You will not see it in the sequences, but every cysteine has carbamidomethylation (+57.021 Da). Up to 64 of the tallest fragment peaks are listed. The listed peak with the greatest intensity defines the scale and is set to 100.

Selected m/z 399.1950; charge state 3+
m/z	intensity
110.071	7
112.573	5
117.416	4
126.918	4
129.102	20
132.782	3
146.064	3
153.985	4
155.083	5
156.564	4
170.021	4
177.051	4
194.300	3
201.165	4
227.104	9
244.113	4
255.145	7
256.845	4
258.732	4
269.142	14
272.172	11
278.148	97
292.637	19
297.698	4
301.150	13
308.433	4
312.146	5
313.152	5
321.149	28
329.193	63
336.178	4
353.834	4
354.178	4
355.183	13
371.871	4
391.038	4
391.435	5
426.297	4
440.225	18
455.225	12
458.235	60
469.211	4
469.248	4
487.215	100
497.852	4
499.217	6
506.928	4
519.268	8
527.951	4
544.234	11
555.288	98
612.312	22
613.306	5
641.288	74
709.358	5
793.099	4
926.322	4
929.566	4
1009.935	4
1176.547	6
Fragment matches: b5 at 487.215, y5 at 555.288, y5^2 at 278.148, b7 at 641.288, y3 at 329.193, y4 at 458.235, b7^2 at 321.149, y6 at 612.312, b6^2 at 292.637, y4-H2O at 440.225, y5-H2O^2 at 269.142, int. KGD at 301.150, y7^2 at 355.183, y2 at 272.172, int. PE at 227.104, y2-NH3 at 255.145, y7 at 709.358, b7-H2O^2 at 312.146, b4-H2O at 354.178, b5^2 at 244.113
ID: GEKGDPGPEGPR (confidence 99%)
PTMs: none | Monoisotopic mass: 1194.5629 Da | Mass error: +0.2 ppm | Cleavages seen: 6 of 11 | Source protein: Collagen alpha-2(VI) chain (COL6A2, P12110) | Location: 442-453 | Measured neutral mass: 1194.563 Da

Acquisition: The biological source of the sample is Homo sapiens. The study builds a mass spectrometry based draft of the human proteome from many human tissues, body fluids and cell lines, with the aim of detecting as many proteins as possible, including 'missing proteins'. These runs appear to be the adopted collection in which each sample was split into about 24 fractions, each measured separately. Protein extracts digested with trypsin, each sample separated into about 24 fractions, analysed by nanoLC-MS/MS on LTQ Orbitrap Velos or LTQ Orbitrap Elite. The protease used was trypsin. Dissociation method: HCD.